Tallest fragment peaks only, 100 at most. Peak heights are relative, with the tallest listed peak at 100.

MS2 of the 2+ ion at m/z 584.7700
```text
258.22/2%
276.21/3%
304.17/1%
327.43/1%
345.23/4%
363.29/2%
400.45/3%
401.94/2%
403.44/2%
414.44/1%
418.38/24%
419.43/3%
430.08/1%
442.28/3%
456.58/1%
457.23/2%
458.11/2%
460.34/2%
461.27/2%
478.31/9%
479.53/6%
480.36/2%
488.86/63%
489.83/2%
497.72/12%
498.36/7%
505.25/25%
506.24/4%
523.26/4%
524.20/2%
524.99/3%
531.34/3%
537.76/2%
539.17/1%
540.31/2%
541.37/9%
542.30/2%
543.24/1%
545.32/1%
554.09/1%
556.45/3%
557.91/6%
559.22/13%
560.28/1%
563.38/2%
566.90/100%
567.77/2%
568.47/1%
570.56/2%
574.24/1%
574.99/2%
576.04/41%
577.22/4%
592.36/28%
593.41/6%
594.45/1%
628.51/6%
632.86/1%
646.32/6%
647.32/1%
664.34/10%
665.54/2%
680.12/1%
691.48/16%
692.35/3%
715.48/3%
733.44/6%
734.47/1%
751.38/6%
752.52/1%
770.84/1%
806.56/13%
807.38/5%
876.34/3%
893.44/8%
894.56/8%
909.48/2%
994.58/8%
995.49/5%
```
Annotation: y4 at 418.38; y5 +S at 505.25; y6 +S at 592.36; y7 +V at 691.48; y8 +D at 806.56; y9 +S at 893.44; y10 +T at 994.58; y10^2 at 497.72; y11^2 +S at 541.37; b3 +SST at 276.21; b5 +SD at 478.31; b7 +VS at 664.34; b8 +S at 751.38; y10-H2O^2 at 488.86; b4-H2O at 345.23; b5-H2O at 460.34; b6-H2O at 559.22; b7-H2O at 646.32; b8-H2O at 733.44; p-H2O^2 at 576.04; y4 iso1 at 419.43; y5 iso1 at 506.24; b6-H2O iso1 at 560.28; y6 iso1 at 593.41; b7-H2O iso1 at 647.32; b7 iso1 at 665.54; y7 iso1 at 692.35; b8-H2O iso1 at 734.47; b8 iso1 at 752.52; y8 iso1 at 807.38; y10 iso1 at 995.49
Peptide candidates:
1) SSTSDVSSPSSK: high
Modified residues: none
Matched intensity: 61%
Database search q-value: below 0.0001
Precursor neutral mass: 1167.525 Da

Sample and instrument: Species in the dataset: Bathymodiolus thermophilus and Bathymodiolus azoricus. Recorded for this sample: material: gill tissue. Peptides were generated by digestion with trypsin. Fragments were measured at unit resolution, so match them within 0.5 m/z.